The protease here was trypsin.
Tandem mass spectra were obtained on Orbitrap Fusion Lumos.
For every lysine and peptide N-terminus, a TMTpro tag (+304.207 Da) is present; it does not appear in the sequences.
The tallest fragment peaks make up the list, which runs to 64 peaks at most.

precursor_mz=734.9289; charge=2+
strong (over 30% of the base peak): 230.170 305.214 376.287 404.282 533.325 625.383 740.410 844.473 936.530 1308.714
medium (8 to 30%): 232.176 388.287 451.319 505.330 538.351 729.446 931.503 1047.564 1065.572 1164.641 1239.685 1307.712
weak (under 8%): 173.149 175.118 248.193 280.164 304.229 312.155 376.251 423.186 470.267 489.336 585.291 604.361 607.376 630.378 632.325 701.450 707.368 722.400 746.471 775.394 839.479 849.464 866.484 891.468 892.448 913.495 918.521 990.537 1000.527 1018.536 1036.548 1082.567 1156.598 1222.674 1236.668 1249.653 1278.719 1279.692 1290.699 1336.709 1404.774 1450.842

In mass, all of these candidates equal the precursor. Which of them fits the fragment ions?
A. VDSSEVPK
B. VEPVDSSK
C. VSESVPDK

Select B (VEPVDSSK). Matched b and y fragment ions: 4 for A, 14 for B and 4 for C.

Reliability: near certain, 99%
Identified fragments: 305.214 is whole tag; 312.155 is internal PVD; 376.287 is a1; 404.282 is b1; 451.319 is y1; 505.330 is a2; 533.325 is b2; 538.351 is y2; 607.376 is y3-H2O; 625.383 is y3; 630.378 is b3; 701.450 is a4; 722.400 is y4-H2O; 729.446 is b4; 740.410 is y4; 839.479 is y5; 844.473 is b5; 913.495 is b6-H2O; 918.521 is y6-H2O; 931.503 is b6; 936.530 is y6; 990.537 is a7; 1000.527 is b7-H2O; 1018.536 is b7; 1047.564 is y7-H2O; 1065.572 is y7